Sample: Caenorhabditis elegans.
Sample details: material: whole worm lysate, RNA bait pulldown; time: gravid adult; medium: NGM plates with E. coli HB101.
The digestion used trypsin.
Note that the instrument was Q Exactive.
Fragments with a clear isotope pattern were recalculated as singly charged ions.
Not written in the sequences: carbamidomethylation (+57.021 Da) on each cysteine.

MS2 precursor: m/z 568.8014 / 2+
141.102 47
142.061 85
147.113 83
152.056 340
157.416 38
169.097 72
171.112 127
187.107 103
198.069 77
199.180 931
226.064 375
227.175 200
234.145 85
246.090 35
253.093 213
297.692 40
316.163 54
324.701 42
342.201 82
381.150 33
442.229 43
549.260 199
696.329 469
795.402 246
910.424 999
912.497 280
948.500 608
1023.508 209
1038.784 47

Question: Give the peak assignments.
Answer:
910.424 → y8
199.180 → a2
696.329 → y6
795.402 → y7
1023.508 → y9
227.175 → b2
549.260 → y5
234.145 → y2
147.113 → y1
342.201 → b3

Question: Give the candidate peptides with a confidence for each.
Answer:
#1 LLDVFNNSSK (confident)

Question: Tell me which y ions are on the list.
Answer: y1, y2, y5, y6, y7, y8 and y9.